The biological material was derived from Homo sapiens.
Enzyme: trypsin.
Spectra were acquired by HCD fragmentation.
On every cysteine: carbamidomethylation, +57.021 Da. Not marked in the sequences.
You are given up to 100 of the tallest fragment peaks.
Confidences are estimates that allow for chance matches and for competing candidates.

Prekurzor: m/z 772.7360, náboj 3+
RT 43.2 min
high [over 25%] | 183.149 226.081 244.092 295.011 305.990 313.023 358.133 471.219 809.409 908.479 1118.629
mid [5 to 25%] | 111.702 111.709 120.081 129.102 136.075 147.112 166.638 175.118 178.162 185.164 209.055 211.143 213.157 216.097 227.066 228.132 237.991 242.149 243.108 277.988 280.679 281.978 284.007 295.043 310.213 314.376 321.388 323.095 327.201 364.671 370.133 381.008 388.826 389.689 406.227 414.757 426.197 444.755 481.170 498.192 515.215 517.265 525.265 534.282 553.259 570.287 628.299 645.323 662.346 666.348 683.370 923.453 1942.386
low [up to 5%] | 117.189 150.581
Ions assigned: 1118.629 = y(10); 908.479 = y(8); 471.219 = b(4); 244.092 = b(2); 809.409 = y(7); 226.081 = b(2)-H2O; 358.133 = b(3); 183.149 = internal PI-CO; 211.143 = internal PI; 570.287 = b(5); 129.102 = y(1)-H2O; 683.370 = b(6); 517.265 = y(5)-NH3; 406.227 = y(4); 553.259 = b(5)-NH3; 662.346 = y(6); 666.348 = b(6)-NH3; 227.066 = b(2)-NH3; 645.323 = y(6)-NH3; 216.097 = a(2); 327.201 = internal NLV; 310.213 = internal PIV; 185.164 = internal LV-CO; 147.112 = y(1); 243.108 = internal NQ; 228.132 = internal NL; 534.282 = y(5); 120.081 = imm F; 213.157 = internal LV
Peptide matches:
#1 NENLVITGNNQPIVFQQGTTK as its M+1 isotope	fairly confident
Modified residues: none
Chemical formula: C100H163N29O34
Backbone bonds with an ion: 12 of 20
Protein match: Beta-sarcoglycan (SGCB, Q16585)
Taxon: Homo sapiens